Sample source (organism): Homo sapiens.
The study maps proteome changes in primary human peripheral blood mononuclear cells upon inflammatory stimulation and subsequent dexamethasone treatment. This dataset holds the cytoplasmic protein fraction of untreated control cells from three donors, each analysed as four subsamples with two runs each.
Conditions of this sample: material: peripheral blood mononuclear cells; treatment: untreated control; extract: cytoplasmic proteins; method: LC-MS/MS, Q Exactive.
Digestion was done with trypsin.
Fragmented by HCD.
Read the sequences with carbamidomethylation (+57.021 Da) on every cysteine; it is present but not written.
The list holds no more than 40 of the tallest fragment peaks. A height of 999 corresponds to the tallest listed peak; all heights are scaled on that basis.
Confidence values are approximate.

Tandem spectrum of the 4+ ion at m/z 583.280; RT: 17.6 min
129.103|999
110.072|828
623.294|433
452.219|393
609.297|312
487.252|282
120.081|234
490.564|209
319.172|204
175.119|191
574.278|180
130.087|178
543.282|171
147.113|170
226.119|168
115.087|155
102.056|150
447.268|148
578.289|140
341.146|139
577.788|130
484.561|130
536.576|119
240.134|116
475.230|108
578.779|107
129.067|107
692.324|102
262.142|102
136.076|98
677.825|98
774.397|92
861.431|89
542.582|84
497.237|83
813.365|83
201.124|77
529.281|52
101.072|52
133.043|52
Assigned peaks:
| m/z | ion |
|---|---|
| 147.113 | y1 |
| 262.142 | y2 |
| 487.252 | y4 |
| 574.278 | y5 |
| 774.397 | y7 |
| 861.431 | y8 |
| 536.576 | y14(3+) |
| 543.282 | b9(2+) |
| 623.294 | b10(2+) |
| 490.564 | b12(3+) |
| 129.103 | y1-18 |
| 130.087 | y1-17 |
| 452.219 | b4-18 |
| 813.365 | b14-18(2+) |
| 102.056 | a1 |
| 578.779 | p-18(4+) |
| 201.124 | int SI |
| 226.119 | int PQ |
| 341.146 | int PQD |
| 101.072 | imm. Q |
| 110.072 | imm. H |
| 120.081 | imm. F |
| 133.043 | imm. C(cam) |
Candidate: ERSPRPQSFCHSSSISPQDK (confidence 90%)
Chemical formula: C96H152N32O34S | Monoisotopic mass: 2329.0869 Da | Matched intensity: 70% | From protein: Arf-GAP with SH3 domain, ANK repeat and PH domain-containing protein 1 (ASAP1, Q9ULH1) | Protein positions: 731-750 | Species: Homo sapiens | Measured neutral mass: 2329.091 Da